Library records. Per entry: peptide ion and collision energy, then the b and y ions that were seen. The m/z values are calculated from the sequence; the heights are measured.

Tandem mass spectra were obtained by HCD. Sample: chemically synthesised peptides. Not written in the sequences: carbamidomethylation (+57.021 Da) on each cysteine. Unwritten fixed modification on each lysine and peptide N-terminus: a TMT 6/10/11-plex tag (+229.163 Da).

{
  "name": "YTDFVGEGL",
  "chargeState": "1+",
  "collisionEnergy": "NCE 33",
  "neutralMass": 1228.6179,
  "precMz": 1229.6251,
  "Mz": [393.234,494.281,609.308,756.377,855.445,912.466,1041.509,1098.531],
  "i": [0.230,0.120,1.000,0.600,0.350,0.160,0.190,0.070],
  "ion": ["b(1)","b(2)","b(3)","b(4)","b(5)","b(6)","b(7)","b(8)"]
}

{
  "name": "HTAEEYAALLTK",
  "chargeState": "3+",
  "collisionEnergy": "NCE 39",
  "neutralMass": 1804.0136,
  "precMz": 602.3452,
  "Mz": [234.642,270.161,334.682,367.229,376.276,399.203,468.277,477.323,480.735,516.253,539.314,551.772,590.407,668.357,703.492,774.529,797.399,845.566,960.462,1031.500,1102.537,1215.621],
  "i": [0.030,0.050,0.210,0.080,0.450,0.910,0.070,1.000,0.820,0.510,0.120,0.080,0.580,0.150,0.180,0.110,0.510,0.040,0.110,0.120,0.150,0.010],
  "ion": ["b(2)++","b(3)++","b(4)++","b(1)","y(1)","b(5)++","b(2)","y(2)","b(6)++","b(7)++","b(3)","b(8)++","y(3)","b(4)","y(4)","y(5)","b(5)","y(6)","b(6)","b(7)","b(8)","b(9)"]
}

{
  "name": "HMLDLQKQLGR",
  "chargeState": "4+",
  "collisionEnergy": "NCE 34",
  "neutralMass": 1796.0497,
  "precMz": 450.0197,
  "Mz": [175.119,184.118,232.140,249.638,306.180,345.224,363.694,367.229,415.774,442.265,473.283,479.803,498.270,536.345,593.859,611.354,650.401,715.921,726.381],
  "i": [0.182,0.091,0.091,0.091,0.045,0.091,0.500,1.000,0.500,0.045,0.091,0.500,0.545,0.591,1.000,0.045,0.273,0.045,0.273],
  "ion": ["y(1)","b(1)++","y(2)","b(2)++","b(3)++","y(3)","b(4)++","b(1)","y(5)++","b(7)+++","y(4)","y(6)++","b(2)","y(7)++","y(8)++","b(3)","y(9)++","y(10)++","b(4)"]
}

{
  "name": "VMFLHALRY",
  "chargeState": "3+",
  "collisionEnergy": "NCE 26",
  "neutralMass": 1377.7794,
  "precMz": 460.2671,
  "Mz": [182.081,329.239,330.185,338.182,386.727,429.249,451.266,460.261,464.767,521.309,522.303,525.781,607.348,659.362,720.432,772.446,919.515,1050.555],
  "i": [0.002,0.018,0.123,0.004,0.014,0.048,0.046,1.000,0.018,0.004,0.202,0.006,0.185,0.141,0.181,0.014,0.002,0.004],
  "ion": ["y(1)","b(1)","y(5)++","y(2)","y(6)++","b(5)++","y(3)","y(7)++","b(6)++","b(7)++","y(4)","y(8)++","b(3)","y(5)","b(4)","y(6)","y(7)","y(8)"]
}

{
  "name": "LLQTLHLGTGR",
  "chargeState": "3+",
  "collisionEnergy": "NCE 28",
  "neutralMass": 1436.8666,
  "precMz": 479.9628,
  "Mz": [175.119,232.140,252.150,320.680,333.188,377.222,390.210,427.746,456.338,468.297,491.775,503.294,524.839,548.317,553.350,584.397,632.385,640.353,685.445,753.437,798.529,854.484],
  "i": [0.050,0.020,0.010,1.000,0.050,0.090,0.900,0.040,0.120,0.950,0.010,0.920,0.170,0.030,0.040,0.160,0.020,0.410,0.310,0.040,0.360,0.030],
  "ion": ["y(1)","y(2)","y(5)++","y(6)++","y(3)","y(7)++","y(4)","y(8)++","b(2)","b(6)++","y(9)++","y(5)","b(7)++","y(10)++","b(8)++","b(3)","b(10)++","y(6)","b(4)","y(7)","b(5)","y(8)"]
}

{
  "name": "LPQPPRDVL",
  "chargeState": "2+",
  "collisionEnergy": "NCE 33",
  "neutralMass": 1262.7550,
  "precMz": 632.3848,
  "Mz": [231.170,343.254,440.307,459.790,461.261,517.303,566.837,568.366,599.351,696.404,824.462,921.515],
  "i": [0.050,1.000,0.020,0.070,0.040,0.230,0.070,0.280,0.010,0.170,0.010,0.680],
  "ion": ["y(2)","b(1)","b(2)","b(6)++","y(8)++","b(7)++","b(8)++","b(3)","y(5)","y(6)","y(7)","y(8)"]
}

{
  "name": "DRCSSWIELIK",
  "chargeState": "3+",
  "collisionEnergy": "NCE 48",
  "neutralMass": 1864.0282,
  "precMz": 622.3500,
  "Mz": [251.153,331.168,345.197,374.684,376.276,418.200,489.360,501.298,511.240,567.782,602.444,632.303,731.486,748.361,835.393,844.570,1021.472,1134.556,1263.599],
  "i": [0.110,0.040,0.220,0.070,1.000,0.200,0.460,0.080,0.240,0.120,0.200,0.160,0.150,0.020,0.100,0.020,0.080,0.010,0.050],
  "ion": ["b(2)++","b(3)++","b(1)","b(4)++","y(1)","b(5)++","y(2)","b(2)","b(6)++","b(7)++","y(3)","b(8)++","y(4)","b(4)","b(5)","y(5)","b(6)","b(7)","b(8)"]
}

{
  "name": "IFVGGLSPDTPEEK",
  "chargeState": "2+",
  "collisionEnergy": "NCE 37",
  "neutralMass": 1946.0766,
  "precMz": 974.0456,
  "Mz": [343.254,376.276,490.323,505.318,522.774,589.391,634.361,646.413,703.434,731.414,816.518,832.461,903.550,947.488,1044.541,1115.630,1131.573,1216.677,1244.657,1301.679,1358.700,1442.773,1457.769,1571.815,1604.837],
  "i": [0.920,0.500,1.000,0.350,0.010,0.450,0.050,0.230,0.460,0.920,0.350,0.600,0.360,0.050,0.460,0.250,0.190,0.070,0.030,0.060,0.160,0.020,0.060,0.020,0.070],
  "ion": ["b(1)","y(1)","b(2)","y(2)","y(7)++","b(3)","y(3)","b(4)","b(5)","y(4)","b(6)","y(5)","b(7)","y(6)","y(7)","b(9)","y(8)","b(10)","y(9)","y(10)","y(11)","b(12)","y(12)","b(13)","y(13)"]
}

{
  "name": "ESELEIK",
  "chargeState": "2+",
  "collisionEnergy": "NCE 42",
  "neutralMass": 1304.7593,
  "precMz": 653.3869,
  "Mz": [359.213,376.276,446.245,489.360,575.287,618.402,688.371,731.486,817.414,860.529,930.498,947.561],
  "i": [0.650,0.980,0.300,0.600,1.000,0.300,0.480,0.210,0.950,0.060,0.190,0.160],
  "ion": ["b(1)","y(1)","b(2)","y(2)","b(3)","y(3)","b(4)","y(4)","b(5)","y(5)","b(6)","y(6)"]
}

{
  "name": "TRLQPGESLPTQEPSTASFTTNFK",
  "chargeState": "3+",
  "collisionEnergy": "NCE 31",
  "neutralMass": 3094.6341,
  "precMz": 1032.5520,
  "Mz": [364.734,376.276,487.319,506.293,523.344,549.809,600.403,606.351,637.387,654.877,705.401,715.380,728.462,738.435,769.430,779.901,833.952,839.482,882.478,925.994,942.981,976.518,986.551,999.523,1011.578,1012.036,1055.552,1073.583,1098.610,1129.087,1144.620,1179.611,1211.695,1245.668,1332.700,1409.795,1429.752,1537.854,1558.795,1666.896,1884.954],
  "i": [0.017,0.183,0.017,0.083,0.150,0.117,0.017,0.267,0.167,0.067,0.100,0.250,0.183,0.250,0.267,0.017,1.000,0.383,0.067,0.083,0.150,0.117,0.200,0.017,0.100,0.100,0.117,0.400,0.083,0.050,0.200,0.033,0.417,0.083,0.083,0.050,0.533,0.050,0.067,0.167,0.017],
  "ion": ["b(4)++","y(1)","b(2)","b(7)++","y(2)","b(8)++","b(3)","b(9)++","y(3)","b(10)++","b(11)++","y(11)++","b(4)","y(4)","b(12)++","y(12)++","b(13)++","y(5)","b(14)++","b(15)++","y(15)++","b(16)++","y(6)","y(16)++","b(7)","b(17)++","b(18)++","y(7)","b(8)","b(19)++","y(8)","b(20)++","b(9)","y(9)","y(10)","b(11)","y(11)","b(12)","y(12)","b(13)","y(15)"]
}

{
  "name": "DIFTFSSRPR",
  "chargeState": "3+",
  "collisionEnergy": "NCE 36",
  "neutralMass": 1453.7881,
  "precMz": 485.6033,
  "Mz": [175.119,214.640,258.156,272.172,301.672,345.197,375.206,425.730,428.273,458.281,499.264,515.305,555.806,592.319,602.337,605.350,640.845,706.397,749.405,850.453,853.466,940.498,997.521,1027.530],
  "i": [0.360,0.020,0.070,0.350,0.090,0.490,0.110,0.080,0.090,1.000,0.190,0.100,0.460,0.100,0.250,0.800,0.140,0.500,0.150,0.130,0.070,0.030,0.070,0.010],
  "ion": ["y(1)","y(3)++","y(4)++","y(2)","y(5)++","b(1)","y(6)++","y(7)++","y(3)","b(2)","y(8)++","y(4)","y(9)++","b(8)++","y(5)","b(3)","b(9)++","b(4)","y(6)","y(7)","b(5)","b(6)","y(8)","b(7)"]
}

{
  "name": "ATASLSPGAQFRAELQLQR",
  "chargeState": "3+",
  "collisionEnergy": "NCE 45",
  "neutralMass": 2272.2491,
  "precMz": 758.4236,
  "Mz": [175.119,301.207,303.178,402.255,416.262,473.292,544.320,560.324,580.830,657.404,673.408,708.893,744.412,757.415,760.440,786.447,808.933,857.493,914.514,929.505,985.552,987.032,1359.749],
  "i": [0.870,0.410,0.110,0.350,0.080,0.410,0.080,1.000,0.030,0.260,0.490,0.040,0.060,0.050,0.430,0.110,0.140,0.320,0.050,0.050,0.070,0.040,0.040],
  "ion": ["y(1)","b(1)","y(2)","b(2)","y(3)","b(3)","y(4)","b(4)","y(9)++","y(5)","b(5)","b(12)++","b(13)++","y(13)++","b(6)","y(6)","b(14)++","b(7)","b(8)","b(16)++","b(9)","y(18)++","y(11)"]
}